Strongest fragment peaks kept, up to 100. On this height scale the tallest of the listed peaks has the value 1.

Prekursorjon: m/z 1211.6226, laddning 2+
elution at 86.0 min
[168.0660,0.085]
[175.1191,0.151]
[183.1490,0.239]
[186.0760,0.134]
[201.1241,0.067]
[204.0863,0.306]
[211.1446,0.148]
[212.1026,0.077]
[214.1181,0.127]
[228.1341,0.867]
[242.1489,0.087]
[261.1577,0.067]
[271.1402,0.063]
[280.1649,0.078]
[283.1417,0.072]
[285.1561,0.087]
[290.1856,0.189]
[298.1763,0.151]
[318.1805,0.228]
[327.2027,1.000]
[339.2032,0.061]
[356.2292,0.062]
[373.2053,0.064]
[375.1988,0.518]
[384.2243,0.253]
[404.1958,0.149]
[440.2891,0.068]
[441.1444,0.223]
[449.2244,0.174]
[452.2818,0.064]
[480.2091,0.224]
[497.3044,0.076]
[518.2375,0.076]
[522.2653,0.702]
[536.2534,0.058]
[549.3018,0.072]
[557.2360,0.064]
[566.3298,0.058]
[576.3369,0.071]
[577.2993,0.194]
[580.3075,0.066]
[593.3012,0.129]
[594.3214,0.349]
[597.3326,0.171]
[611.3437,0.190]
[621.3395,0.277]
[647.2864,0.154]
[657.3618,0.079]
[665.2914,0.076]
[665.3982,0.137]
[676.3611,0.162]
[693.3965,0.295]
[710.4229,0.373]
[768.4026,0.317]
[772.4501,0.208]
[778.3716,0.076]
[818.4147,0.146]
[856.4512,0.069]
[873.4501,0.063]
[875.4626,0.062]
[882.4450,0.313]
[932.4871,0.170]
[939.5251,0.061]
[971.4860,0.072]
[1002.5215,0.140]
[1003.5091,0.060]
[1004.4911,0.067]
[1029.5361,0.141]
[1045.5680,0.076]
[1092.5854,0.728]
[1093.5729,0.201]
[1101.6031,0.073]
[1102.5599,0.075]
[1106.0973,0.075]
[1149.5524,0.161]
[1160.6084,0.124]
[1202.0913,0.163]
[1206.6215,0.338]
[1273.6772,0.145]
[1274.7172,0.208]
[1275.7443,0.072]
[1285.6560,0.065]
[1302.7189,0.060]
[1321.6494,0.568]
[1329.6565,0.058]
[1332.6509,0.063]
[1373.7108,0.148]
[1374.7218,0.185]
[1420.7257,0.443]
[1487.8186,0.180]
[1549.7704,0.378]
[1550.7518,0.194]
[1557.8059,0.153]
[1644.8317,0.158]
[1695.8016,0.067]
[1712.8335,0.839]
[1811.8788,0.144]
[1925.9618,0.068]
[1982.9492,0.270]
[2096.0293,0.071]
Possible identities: {"LNVLGNVYEVDNPLNFVFGGNK": 0.99}
Calculated mass: 2421.2329 Da | Bond coverage: 18 of 21 | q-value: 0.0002 | Protein match: Uncharacterized protein (PSYICH_LOCUS4947, A0A9P0CLM9) | Precursor neutral mass: 2421.231 Da | Order taken from the database: L1-N2, P13-L14, N21-K22
Peak annotations:
m/z 327.2027: b3
m/z 228.1341: b2
m/z 1712.8335: y15
m/z 1092.5854: y10
m/z 522.2653: y5
m/z 1321.6494: y12
m/z 375.1988: y4
m/z 1420.7257: y13
m/z 1549.7704: y14
m/z 710.4229: b7
m/z 594.3214: b6-NH3
m/z 1206.6215: y11
m/z 768.4026: y7
m/z 882.4450: y8
m/z 693.3965: b7-NH3
m/z 621.3395: y6
m/z 1982.9492: y18
m/z 384.2243: internal NVLG
m/z 183.1490: internal PL-CO
m/z 318.1805: y3
m/z 611.3437: b6
m/z 211.1446: internal PL
m/z 1811.8788: y16
m/z 1002.5215: b9
m/z 214.1181: internal NV
m/z 285.1561: internal LGN
m/z 212.1026: internal NP
m/z 497.3044: b5
m/z 1101.6031: b10
m/z 2096.0293: y19
m/z 856.4512: b8-NH3
m/z 1925.9618: y17
m/z 440.2891: b4
m/z 1695.8016: y15-NH3
m/z 261.1577: y2
m/z 271.1402: internal GNV

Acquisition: Sample from Psylliodes chrysocephalus. Sample conditions: material: whole body, adult females (pool of 4). Protein cleavage by trypsin. Which instrument and fragmentation? Q Exactive and HCD.